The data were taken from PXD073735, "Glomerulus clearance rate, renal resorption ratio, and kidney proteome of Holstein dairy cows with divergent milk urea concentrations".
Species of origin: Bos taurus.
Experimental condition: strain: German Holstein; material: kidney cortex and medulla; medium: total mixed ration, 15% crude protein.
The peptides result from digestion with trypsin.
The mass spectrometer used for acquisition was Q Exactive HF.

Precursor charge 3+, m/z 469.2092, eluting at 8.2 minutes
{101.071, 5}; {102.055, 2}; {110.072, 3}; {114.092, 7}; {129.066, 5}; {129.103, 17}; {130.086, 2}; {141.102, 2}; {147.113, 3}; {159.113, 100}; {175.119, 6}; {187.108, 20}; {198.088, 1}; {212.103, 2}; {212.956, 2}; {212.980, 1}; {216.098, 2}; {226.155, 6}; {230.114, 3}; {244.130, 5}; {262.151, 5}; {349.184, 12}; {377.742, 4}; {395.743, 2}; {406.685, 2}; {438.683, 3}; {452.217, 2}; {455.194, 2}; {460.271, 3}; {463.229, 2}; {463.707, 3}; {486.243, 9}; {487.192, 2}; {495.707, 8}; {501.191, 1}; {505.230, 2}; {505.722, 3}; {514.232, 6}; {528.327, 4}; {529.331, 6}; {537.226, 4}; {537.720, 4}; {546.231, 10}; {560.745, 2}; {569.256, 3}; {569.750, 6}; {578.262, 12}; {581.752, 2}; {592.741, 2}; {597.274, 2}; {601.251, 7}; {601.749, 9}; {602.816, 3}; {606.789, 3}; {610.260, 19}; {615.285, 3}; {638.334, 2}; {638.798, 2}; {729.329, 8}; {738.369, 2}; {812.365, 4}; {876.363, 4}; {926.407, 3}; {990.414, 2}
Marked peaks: 175.119 (y1), 262.151 (y2), 349.184 (y3), 486.243 (y4), 615.285 (y5), 729.329 (y6), 876.363 (y7), 438.683 (y7(2+)), 990.414 (y8), 495.707 (y8(2+)), 546.231 (y9(2+)), 581.752 (y10(2+)), 610.260 (y11(2+)), 187.108 (b2), 244.130 (b3), 597.274 (y5-H2O), 812.365 (y7-CH4SO), 406.685 (y7-CH4SO(2+)), 926.407 (y8-CH4SO), 463.707 (y8-CH4SO(2+)), 487.192 (y8-NH3(2+)), 514.232 (y9-CH4SO(2+)), 537.226 (y9-H2O(2+)), 537.720 (y9-NH3(2+)), 578.262 (y11-CH4SO(2+)), 601.251 (y11-H2O(2+)), 601.749 (y11-NH3(2+)), 159.113 (a2), 101.071 (int. GA-CO), 129.066 (int. GA), 198.088 (int. TN-H2O), 212.103 (int. GAT-H2O), 216.098 (int. TN), 230.114 (int. GAT), 102.055 (imm. E), 110.072 (imm. H)
Match: SVGATNM[+15.9949]NEHSSR, probability 99%
PTMs: oxidation on M7 | Molecular formula: C53H88N20O23S | Monoisotopic mass: 1404.6052 Da | Precursor error: +0.4 ppm | Observed mass: 1404.606 Da | Stretches of unproven order: S1-V2